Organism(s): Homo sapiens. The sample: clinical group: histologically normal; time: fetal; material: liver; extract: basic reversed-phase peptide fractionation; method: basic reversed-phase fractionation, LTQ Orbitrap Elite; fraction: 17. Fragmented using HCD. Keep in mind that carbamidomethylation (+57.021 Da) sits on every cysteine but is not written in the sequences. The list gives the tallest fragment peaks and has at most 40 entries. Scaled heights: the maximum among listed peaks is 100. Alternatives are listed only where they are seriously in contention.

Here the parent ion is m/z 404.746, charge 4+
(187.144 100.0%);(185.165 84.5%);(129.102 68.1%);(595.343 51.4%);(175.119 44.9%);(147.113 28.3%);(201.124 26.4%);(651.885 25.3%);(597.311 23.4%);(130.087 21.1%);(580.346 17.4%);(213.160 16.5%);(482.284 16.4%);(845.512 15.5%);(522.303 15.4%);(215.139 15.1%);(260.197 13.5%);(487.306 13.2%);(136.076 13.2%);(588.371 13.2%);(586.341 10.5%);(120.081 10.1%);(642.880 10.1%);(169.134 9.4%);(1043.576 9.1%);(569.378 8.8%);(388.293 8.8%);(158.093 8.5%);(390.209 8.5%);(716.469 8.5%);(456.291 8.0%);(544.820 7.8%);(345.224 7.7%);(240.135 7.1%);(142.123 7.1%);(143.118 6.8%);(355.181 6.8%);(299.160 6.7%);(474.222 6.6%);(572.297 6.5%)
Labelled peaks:
y1 +K 147.113
y2 +L 260.197
y3 +K 388.293
y5 +AE 588.371
y6 +K 716.469
y7 +E 845.512
y8++ +K 487.306
y9++ +D 544.820
y10++ +T 595.343
y11++ +I 651.885
b2 +TL 215.139
y1-H2O 129.102
y1-NH3 130.087
y10-H2O++ 586.341
y11-H2O++ 642.880
a2 187.144
int LV-CO 185.165
int LV 213.160
int TDKE 474.222
Proposed sequence: TLVITDKEKAEKLK
Confidence: 99%
Also possible: none in contention
PTMs: none
Monoisotopic mass: 1614.9556 Da
Intensity explained: 66%
Cleavages seen: 11 of 13
Protein: Large ribosomal subunit protein eL38 (RPL38, P63173)
Organism: Homo sapiens
Measured neutral mass: 1614.955 Da
Stretches of unproven order: T1-L2, A10-E11